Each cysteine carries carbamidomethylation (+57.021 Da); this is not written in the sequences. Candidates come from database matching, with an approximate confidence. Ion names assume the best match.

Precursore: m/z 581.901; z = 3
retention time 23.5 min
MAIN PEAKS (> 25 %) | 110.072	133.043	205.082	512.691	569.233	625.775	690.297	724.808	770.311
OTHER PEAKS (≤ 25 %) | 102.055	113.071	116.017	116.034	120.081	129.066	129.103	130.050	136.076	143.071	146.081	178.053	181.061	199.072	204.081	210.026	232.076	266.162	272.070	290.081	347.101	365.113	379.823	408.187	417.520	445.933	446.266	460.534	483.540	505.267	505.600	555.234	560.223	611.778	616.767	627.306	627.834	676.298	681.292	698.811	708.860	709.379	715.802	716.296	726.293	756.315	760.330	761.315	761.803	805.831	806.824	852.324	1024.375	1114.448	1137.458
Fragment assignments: 205.082 (y2 +AD); 365.113 (y3 +C); 266.162 (b2 +HK); 555.234 (b4 +EC); 852.324 (b6 +CH); 1024.375 (b8 +GD); 512.691 (b8²⁺); 1137.458 (b9 +L); 569.233 (b9²⁺); 625.775 (b10²⁺ +L); 690.297 (b11²⁺ +E); 770.311 (b12²⁺ +C); 805.831 (b13²⁺ +A); 116.034 (y1-H2O); 347.101 (y3-H2O); 560.223 (b9-H2O²⁺); 616.767 (b10-H2O²⁺); 681.292 (b11-H2O²⁺); 761.803 (b12-NH3²⁺); 204.081 (int CA-CO); 232.076 (int CA); 272.070 (int EC-H2O); 290.081 (int EC); 102.055 (imm E); 110.072 (imm H); 133.043 (imm C(cam))
Best candidate: HKECCHGDLLECAD, confident, 99%
PTMs: only the fixed ones
Formula: C68H106N22O26S3
Intensity explained: 66%
Cleavages seen: 9 of 13
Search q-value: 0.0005
Protein match: Albumin (ALB, P02769)
Location: 265-278
Taxon: Bos taurus

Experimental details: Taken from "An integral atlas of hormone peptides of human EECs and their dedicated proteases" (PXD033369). organism=Homo sapiens. Measurement was carried out with no protease digestion. The data come from Orbitrap Exploris 480.